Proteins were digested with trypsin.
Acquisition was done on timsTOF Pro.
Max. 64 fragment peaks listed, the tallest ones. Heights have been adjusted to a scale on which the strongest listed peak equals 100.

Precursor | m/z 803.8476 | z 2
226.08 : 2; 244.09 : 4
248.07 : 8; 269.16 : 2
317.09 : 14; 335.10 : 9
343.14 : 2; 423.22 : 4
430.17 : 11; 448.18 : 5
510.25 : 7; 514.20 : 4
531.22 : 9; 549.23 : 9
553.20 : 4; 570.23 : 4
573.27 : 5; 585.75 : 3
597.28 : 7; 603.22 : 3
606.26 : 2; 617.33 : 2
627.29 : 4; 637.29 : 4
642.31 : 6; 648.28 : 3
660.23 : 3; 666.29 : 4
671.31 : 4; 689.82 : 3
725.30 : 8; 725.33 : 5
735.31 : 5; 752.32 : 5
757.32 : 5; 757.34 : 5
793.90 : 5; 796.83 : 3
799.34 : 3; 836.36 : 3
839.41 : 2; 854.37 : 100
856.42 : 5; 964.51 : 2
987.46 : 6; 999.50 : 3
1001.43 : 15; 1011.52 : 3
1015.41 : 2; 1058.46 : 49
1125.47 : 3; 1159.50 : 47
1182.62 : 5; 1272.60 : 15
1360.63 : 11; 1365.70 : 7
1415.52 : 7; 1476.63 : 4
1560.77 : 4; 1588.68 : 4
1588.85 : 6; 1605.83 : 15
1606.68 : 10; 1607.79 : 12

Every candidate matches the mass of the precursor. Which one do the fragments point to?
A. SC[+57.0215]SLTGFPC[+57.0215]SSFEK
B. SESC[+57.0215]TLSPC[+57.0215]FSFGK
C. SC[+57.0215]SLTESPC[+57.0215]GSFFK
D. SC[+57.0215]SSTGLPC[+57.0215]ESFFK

Answer: A, SC[+57.0215]SLTGFPC[+57.0215]SSFEK. Totals of matched b and y ions: 14 for A, 0 for B, 7 for C and 3 for D.

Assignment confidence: 99%
Labelled peaks: 423.22 y3; 510.25 y4; 597.28 y5; 757.32 y6; 854.37 y7; 1001.43 y8; 1058.46 y9; 1159.50 y10; 1272.60 y11; 248.07 b2; 335.10 b3; 448.18 b4; 549.23 b5; 606.26 b6; 836.36 y7-H2O; 671.31 y12-H2O++; 317.09 b3-H2O; 430.17 b4-H2O; 531.22 b5-H2O; 735.31 b7-H2O; 1606.68 prec